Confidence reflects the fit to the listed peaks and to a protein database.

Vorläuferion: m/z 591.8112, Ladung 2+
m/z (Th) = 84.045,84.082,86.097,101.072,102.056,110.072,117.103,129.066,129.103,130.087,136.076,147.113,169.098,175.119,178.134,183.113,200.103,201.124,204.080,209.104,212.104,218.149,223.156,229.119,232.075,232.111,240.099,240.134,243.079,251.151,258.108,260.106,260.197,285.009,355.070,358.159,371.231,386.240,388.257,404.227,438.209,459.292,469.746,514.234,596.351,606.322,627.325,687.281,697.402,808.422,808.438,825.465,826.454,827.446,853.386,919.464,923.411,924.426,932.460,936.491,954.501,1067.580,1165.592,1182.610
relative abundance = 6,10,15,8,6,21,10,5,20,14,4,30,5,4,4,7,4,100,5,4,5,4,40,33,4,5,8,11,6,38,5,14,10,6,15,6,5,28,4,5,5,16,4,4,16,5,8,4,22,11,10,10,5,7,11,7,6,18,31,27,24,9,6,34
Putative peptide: DLEQTHAQIK
Confidence in the match: 99%
PTMs: none
Molecular formula: C50H83N15O18
Monoisotopic mass: 1181.6041 Da
Mass error: +3.2 ppm
Share of listed intensity explained: 59%
Bond coverage: 9 of 9
Peaks accounted for: immonium E-18 84.045, immonium K-17 84.082, immonium L/I 86.097, immonium Q 101.072, immonium E 102.056, immonium H 110.072, y(1)-18 129.103, y(1)-17 130.087, y(1) 147.113, internal-AQ 200.103, a(2) 201.124, internal-HA 209.104, b(2) 229.119, internal-EQ-18 240.099, internal-EQ 258.108, y(2) 260.197, b(3) 358.159, y(3)-17 371.231, y(3) 388.257, y(7)-18^2+ 404.227, internal-QTHA 438.209, y(4) 459.292, y(5) 596.351, y(6) 697.402, y(7)-17 808.438, y(7) 825.465, b(8) 923.411, y(8)-18 936.491, y(8) 954.501, y(9) 1067.580, precursor 1182.610

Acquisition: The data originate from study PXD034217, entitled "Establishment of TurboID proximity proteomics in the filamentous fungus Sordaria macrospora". In terms of species, the sample is from Sordaria macrospora. The sample: material: mycelium; medium: Sordaria Westergaard's medium with 50 nM biotin and 40 mg/L arginine; time: 4 days growth; treatment: biotin boost 10 µM, 30 min; extract: biotin affinity purification (Strep-Tactin). enzyme=trypsin. These spectra were measured on Q Exactive HF. These are deconvoluted peaks, so an ion of higher charge, the precursor included, can appear at its 1+ m/z.